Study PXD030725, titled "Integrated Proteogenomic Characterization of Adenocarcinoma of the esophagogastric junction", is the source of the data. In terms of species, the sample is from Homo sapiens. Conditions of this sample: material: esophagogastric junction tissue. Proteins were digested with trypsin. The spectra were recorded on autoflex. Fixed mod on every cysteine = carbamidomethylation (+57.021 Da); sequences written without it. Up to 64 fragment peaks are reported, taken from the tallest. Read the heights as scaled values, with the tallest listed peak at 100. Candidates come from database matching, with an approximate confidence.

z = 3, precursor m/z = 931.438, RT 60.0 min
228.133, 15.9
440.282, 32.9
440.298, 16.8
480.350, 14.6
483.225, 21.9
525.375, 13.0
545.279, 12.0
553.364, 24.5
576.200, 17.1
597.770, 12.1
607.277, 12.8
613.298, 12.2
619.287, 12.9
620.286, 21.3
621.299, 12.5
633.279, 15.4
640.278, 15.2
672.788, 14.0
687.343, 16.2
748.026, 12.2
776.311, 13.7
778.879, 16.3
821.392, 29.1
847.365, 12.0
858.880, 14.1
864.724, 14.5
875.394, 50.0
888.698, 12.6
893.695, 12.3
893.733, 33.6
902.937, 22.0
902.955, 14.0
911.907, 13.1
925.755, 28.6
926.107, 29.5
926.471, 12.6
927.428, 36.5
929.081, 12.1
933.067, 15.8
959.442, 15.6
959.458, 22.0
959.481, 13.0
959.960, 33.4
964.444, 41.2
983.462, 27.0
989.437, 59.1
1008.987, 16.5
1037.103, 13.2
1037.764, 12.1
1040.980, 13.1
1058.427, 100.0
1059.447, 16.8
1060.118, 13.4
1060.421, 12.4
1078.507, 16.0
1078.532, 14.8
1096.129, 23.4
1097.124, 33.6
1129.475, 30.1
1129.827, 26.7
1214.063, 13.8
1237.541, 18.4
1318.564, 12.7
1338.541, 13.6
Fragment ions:
ion	m/z
y5	613.298
y8 +HDV	964.444
y10 +CI	1237.541
y10^2	619.287
y16^2	959.458
y17^2 +V	1008.987
b6	776.311
b7 +V	875.394
b8 +N	989.437
b16^2	983.462
b17^2 +D	1040.980
prec-17^3	925.755
y16^2 13C	959.960
Interpretation: ISMFCHVNPEQVICIHDVSSTYR
ID confidence: 0.90
Formula: C120H186N34O37S3
Matched intensity: 26%
Backbone bonds with an ion: 8 of 22
Protein: CTP synthase 2 (CTPS2, Q9NRF8)
Precursor neutral mass: 2791.292 Da
Stretches of unproven order: I1-H6, P9-I13, C14-I15, S19-R23